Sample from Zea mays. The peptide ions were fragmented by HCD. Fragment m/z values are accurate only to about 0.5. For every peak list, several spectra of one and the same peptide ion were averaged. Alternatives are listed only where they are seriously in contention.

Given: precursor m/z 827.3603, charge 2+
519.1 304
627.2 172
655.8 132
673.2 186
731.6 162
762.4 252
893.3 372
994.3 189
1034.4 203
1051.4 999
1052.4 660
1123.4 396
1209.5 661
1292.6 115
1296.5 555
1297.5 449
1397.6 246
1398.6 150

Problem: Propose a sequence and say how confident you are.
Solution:
#1 AGQTSSAGTMNEADGTR [99%]

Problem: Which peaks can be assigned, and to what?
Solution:
ion	m/z
y5	519.1
y7	762.4
y8	893.3
y9	994.3
y10-NH3	1034.4
y10	1051.4
y10 13C	1052.4
y12	1209.5
y13	1296.5
y13 13C	1297.5
y14	1397.6
y14 13C	1398.6

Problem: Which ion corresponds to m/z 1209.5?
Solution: Identity of m/z 1209.5: y12 - the last 12 residues (SAGTMNEADGTR), charge 1+.

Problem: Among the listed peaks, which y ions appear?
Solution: y5, y7, y8, y9, y10, y12, y13 and y14.